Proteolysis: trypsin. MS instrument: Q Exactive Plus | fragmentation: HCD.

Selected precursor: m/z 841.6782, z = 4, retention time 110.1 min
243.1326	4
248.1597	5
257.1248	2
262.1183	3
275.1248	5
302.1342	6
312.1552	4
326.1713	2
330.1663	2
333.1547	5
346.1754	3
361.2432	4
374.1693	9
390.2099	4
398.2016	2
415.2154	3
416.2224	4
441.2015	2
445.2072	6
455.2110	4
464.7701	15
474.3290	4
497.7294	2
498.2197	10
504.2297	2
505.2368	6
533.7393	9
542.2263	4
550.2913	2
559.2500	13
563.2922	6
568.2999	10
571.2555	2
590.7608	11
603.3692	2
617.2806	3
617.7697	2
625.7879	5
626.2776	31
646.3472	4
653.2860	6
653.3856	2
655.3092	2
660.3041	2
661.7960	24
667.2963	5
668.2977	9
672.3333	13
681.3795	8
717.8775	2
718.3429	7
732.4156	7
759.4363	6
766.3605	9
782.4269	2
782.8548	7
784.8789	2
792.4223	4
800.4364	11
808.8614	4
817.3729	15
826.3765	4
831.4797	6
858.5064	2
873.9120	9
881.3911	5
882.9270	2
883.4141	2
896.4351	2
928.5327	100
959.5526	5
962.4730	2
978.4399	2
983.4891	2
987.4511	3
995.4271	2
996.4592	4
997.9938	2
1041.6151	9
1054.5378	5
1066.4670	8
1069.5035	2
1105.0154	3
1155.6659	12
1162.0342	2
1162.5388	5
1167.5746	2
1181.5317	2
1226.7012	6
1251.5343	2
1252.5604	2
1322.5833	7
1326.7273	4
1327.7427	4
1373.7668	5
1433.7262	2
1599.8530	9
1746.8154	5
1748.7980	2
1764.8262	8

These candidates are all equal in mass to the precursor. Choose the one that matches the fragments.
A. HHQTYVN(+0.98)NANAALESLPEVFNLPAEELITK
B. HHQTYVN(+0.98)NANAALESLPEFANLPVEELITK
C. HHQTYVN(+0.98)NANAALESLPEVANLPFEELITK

B (HHQTYVN(+0.98)NANAALESLPEFANLPVEELITK).

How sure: 0.95
Peak identities: 248.1597 = y2 +TK, 361.2432 = y3 +I, 474.3290 = y4 +L, 603.3692 = y5 +E, 732.4156 = y6 +E, 831.4797 = y7 +V, 928.5327 = y8 +P, 464.7701 = y8 2+, 1041.6151 = y9 +L, 1155.6659 = y10 +N, 1226.7012 = y11 +A, 1373.7668 = y12 +F, 1599.8530 = y14 +PE, 800.4364 = y14 2+, 275.1248 = b2 +HH, 504.2297 = b4 +QT, 667.2963 = b5 +Y, 766.3605 = b6 +V, 881.3911 = b7 +N(+0.98), 441.2015 = b7 2+, 995.4271 = b8 +N, 498.2197 = b8 2+, 1066.4670 = b9 +A, 533.7393 = b9 2+, 590.7608 = b10 2+ +N, 1251.5343 = b11 +A, 626.2776 = b11 2+, 1322.5833 = b12 +A, 661.7960 = b12 2+, 718.3429 = b13 2+ +L, 782.8548 = b14 2+ +E, 826.3765 = b15 2+ +S, 1764.8262 = b16 +L, 882.9270 = b16 2+, 1069.5035 = b19 2+ +PEF, 1105.0154 = b20 2+ +A, 1162.0342 = b21 2+ +N, 617.7697 = b11-NH3 2+, 653.2860 = b12-NH3 2+, 817.3729 = b15-H2O 2+, 1746.8154 = b16-H2O, 873.9120 = b16-H2O 2+, 987.4511 = b18-NH3 2+, 243.1326 = LE internal, 257.1248 = ANA internal, 312.1552 = LES-H2O internal, 326.1713 = PVE internal, 330.1663 = LES internal, 333.1547 = FAN internal, 374.1693 = PEF internal, 445.2072 = PEFA internal, 455.2110 = PVEE internal, 559.2500 = PEFAN internal, 568.2999 = PVEEL internal, 672.3333 = PEFANL internal, 681.3795 = PVEELI internal, 1162.5388 = b21 2+ isotope